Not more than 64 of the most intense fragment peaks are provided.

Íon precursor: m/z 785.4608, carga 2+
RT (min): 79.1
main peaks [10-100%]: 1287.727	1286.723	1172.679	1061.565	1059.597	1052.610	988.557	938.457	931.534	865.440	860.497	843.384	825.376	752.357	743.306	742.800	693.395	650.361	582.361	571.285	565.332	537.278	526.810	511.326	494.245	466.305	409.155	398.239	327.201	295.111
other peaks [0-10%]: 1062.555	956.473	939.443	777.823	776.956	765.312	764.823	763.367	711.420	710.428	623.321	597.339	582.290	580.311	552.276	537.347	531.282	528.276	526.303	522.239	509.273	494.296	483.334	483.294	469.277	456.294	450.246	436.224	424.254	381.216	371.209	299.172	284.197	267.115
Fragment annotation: y3 +FQR at 450.246, y4 +S at 537.278, y5 +I at 650.361, y7 +PL at 860.497, y8 +A at 931.534, y9 +G at 988.557, y10 +A at 1059.597, y11 +L at 1172.679, y12 +N at 1286.723, y13 2+ +V at 693.395, b3 +AIV at 284.197, b4 +N at 398.239, b5 +L at 511.326, b6 +A at 582.361, b4-NH3 at 381.216, b5-NH3 at 494.296, b6-NH3 at 565.332, NLA internal at 299.172, IVN internal at 327.201, y12 isotope at 1287.727
Top hit: AIVNLAGAPLISFQR 50%; AIVNLAGAPLLSFQR 50%
I/L variants: identical fragment masses.
Observed mass: 1568.907 Da

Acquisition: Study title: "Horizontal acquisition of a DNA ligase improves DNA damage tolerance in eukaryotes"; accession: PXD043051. Organism: Adineta vaga. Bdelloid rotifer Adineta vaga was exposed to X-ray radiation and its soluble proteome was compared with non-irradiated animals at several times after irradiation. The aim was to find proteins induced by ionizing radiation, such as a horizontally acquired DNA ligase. Sample details: material: whole animal soluble protein extract. The enzyme used for digestion was trypsin. Which instrument? timsTOF Pro.